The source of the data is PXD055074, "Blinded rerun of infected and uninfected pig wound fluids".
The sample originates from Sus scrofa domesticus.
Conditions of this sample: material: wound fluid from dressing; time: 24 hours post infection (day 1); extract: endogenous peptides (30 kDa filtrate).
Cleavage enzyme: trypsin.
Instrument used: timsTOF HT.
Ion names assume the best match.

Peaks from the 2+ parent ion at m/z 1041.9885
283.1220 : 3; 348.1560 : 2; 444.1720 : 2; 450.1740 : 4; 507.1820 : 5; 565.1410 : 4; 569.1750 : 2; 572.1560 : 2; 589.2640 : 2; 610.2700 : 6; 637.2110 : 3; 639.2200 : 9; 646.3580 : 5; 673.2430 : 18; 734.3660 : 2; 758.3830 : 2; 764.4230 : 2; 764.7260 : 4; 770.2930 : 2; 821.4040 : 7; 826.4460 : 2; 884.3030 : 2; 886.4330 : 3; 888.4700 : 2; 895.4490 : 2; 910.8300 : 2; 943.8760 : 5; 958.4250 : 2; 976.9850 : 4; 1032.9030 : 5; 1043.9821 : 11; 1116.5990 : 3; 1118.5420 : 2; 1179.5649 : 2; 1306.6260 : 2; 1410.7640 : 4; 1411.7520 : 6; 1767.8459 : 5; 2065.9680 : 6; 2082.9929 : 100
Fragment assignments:
| m/z | ion |
|---|---|
| 673.2430 | b6 |
| 1410.7640 | y13 |
| 770.2930 | b7 |
| 444.1720 | b4 |
Sequence: NAEENDPPTVELQGGLM(+15.99)PR, probability 45%